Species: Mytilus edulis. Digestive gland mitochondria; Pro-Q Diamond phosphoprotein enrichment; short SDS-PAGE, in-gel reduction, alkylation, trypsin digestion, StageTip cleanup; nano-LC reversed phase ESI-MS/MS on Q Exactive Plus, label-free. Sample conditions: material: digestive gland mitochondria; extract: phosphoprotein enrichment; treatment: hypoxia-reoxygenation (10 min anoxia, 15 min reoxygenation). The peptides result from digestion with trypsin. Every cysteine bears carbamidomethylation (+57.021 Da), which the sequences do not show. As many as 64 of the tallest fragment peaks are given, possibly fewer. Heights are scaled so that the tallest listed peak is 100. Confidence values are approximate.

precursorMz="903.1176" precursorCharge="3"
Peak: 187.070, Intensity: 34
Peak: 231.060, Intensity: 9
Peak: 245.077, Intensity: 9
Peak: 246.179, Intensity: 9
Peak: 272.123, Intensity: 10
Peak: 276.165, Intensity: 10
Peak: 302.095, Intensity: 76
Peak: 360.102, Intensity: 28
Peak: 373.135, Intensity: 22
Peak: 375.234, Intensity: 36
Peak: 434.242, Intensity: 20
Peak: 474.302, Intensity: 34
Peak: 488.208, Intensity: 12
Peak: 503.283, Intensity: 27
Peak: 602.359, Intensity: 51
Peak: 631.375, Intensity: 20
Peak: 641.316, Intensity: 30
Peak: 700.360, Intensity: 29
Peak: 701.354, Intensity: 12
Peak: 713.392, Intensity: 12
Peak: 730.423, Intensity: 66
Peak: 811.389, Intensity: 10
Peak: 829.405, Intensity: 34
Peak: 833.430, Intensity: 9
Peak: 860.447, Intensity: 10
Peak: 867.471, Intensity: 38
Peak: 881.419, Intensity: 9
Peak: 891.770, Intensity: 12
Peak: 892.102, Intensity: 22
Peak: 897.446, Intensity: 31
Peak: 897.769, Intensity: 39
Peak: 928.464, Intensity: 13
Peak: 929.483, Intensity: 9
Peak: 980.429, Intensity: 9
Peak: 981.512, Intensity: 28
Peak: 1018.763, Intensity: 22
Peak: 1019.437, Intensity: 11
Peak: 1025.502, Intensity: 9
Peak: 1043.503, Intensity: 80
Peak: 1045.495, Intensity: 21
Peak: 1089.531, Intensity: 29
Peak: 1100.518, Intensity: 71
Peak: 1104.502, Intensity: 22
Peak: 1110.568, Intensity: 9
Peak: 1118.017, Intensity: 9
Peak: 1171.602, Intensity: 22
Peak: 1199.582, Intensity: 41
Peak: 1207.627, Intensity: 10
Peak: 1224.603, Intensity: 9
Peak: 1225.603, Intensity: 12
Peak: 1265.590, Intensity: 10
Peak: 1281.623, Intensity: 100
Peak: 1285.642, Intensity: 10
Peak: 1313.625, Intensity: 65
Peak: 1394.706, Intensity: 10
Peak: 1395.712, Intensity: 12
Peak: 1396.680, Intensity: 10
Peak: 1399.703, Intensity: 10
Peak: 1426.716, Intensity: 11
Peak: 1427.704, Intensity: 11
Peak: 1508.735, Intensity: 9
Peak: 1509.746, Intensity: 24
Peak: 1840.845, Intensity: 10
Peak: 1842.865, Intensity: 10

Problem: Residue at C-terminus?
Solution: That is arginine (R).

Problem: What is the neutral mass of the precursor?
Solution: Multiplying (m/z − 1.00728) by 3 gives a neutral mass of 2706.331 Da.

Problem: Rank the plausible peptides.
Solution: ESDRIVEVN[Deamidated]GVNIGNENHQQVVTR
Confidence: high

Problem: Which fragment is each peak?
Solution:
272.12 int. VN[Deamidated]G
276.17 y2
375.23 y3
434.24 y7^2
474.30 y4
488.21 b4
602.36 y5
641.32 y11^2
700.36 b6
713.39 y6-17
730.42 y6
811.39 b7-18
829.41 b7
867.47 y7
897.45 precursor-17^3
928.46 b8
981.51 y8
1043.50 b9
1100.52 b10
1110.57 y9
1199.58 b11
1224.60 y10
1225.60 y10 iso1
1281.62 y11
1313.63 b12
1394.71 y12
1395.71 y12 iso1
1426.72 b13
1508.74 y13
1840.85 b17